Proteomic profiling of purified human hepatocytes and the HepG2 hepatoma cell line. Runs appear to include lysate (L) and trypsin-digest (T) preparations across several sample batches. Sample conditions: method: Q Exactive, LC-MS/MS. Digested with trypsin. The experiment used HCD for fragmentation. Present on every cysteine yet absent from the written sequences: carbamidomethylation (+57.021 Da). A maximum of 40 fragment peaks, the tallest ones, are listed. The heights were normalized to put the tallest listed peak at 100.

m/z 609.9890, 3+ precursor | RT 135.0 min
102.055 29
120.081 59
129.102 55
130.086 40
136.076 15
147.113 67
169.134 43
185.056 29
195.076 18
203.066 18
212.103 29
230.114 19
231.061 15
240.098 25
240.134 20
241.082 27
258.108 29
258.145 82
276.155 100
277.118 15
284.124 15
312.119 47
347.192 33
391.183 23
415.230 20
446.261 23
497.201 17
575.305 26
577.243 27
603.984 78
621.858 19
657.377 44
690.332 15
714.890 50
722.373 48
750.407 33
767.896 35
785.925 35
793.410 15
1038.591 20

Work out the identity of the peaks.
102.055: Imm-E
129.102: y1-H2O
130.086: y1-NH3
147.113: y1
230.114: a2
240.098: b2-H2O
241.082: b2-NH3
258.108: b2
258.145: y2-H2O
276.155: y2
312.119: b3-NH3
391.183: y3
497.201: b5-H2O
577.243: y5
603.984: p-H2O+++
621.858: y11++
657.377: y12++
690.332: y6
714.890: y13++
750.407: y14++
767.896: b15-H2O++
785.925: y15++

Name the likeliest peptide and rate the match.
QEAADAALRVLIGEN(+0.98)EK (confidence 99%)

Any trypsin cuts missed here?
Missed cleavages: 1; C-terminal to R9.

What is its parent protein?
Double-stranded RNA-specific adenosine deaminase (ADAR, P55265), residues 782 to 798.

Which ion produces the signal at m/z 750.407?
The identity of the m/z 750.407 peak is y14++: the last 14 residues (ADAALRVLIGENEK), charge 2+.